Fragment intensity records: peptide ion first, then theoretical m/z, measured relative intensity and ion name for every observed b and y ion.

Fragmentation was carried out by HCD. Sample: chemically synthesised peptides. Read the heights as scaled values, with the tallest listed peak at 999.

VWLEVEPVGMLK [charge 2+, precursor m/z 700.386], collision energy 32
[147.113, 30] y1
[260.197, 50] y2
[286.155, 999] b2
[322.694, 10] y6++
[391.237, 40] y3
[399.239, 120] b3
[448.259, 200] y4
[528.282, 90] b4
[547.327, 20] y5
[644.380, 629] y6
[773.423, 210] y7
[872.491, 300] y8
[1001.534, 420] y9
[1114.618, 609] y10
[1300.697, 10] y11

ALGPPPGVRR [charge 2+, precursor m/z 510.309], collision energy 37
[175.119, 609] y1
[185.128, 210] b2
[242.150, 190] b3
[292.685, 110] y5++
[341.211, 460] y6++
[389.738, 480] y7++
[418.248, 999] y8++
[474.791, 160] y9++
[584.363, 380] y5
[681.415, 569] y6
[778.468, 50] y7
[835.490, 160] y8

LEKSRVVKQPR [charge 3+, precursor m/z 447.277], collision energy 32
[175.119, 60] y1
[243.134, 80] b2
[272.172, 40] y2
[307.685, 10] b5++
[400.230, 30] y3
[406.753, 10] b7++
[470.801, 10] b8++
[485.301, 180] y8++
[528.325, 60] y4
[549.349, 999] y9++
[613.870, 769] y10++
[614.362, 519] b5